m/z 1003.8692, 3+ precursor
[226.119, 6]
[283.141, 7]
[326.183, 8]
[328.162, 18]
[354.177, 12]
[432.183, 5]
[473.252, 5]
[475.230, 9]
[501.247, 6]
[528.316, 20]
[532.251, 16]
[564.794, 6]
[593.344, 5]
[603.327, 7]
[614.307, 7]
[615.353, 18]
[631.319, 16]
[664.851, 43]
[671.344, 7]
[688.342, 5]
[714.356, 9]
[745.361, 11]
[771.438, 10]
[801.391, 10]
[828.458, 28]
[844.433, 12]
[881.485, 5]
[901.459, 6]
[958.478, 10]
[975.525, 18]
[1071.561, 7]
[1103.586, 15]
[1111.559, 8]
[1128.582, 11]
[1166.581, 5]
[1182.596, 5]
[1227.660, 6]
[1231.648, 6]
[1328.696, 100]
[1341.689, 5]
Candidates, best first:
#1 [Carbamidomethyl]-AAQFGVGGVGGLGVGGLGAVPGAGAFGGVSPAAAAK (prob. 70%)
Measured neutral mass: 3008.586 Da
Annotated peaks: 226.12 (internal-PGA) | 283.14 (internal-PGAG) | 328.16 (b3) | 354.18 (internal-PGAGA) | 475.23 (b4) | 501.25 (internal-PGAGAF) | 528.32 (y6) | 532.25 (b5) | 603.33 (a6) | 615.35 (y7) | 631.32 (b6) | 664.85 (y16++) | 688.34 (b7) | 745.36 (b8) | 771.44 (y9) | 828.46 (y10) | 844.43 (b9) | 901.46 (b10) | 958.48 (b11) | 975.53 (y11) | 1071.56 (b12) | 1103.59 (y13) | 1111.56 (b13-NH3) | 1128.58 (b13) | 1227.66 (b14) | 1231.65 (y15) | 1328.70 (y16) | 1341.69 (b16)

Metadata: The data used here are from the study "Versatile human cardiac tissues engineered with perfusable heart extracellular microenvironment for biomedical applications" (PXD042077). Derived from Sus scrofa domesticus. Conditions of this sample: material: decellularized heart extracellular matrix hydrogel. Digestion enzyme: trypsin. For these measurements the instrument was Q Exactive HF and fragmentation was done by HCD.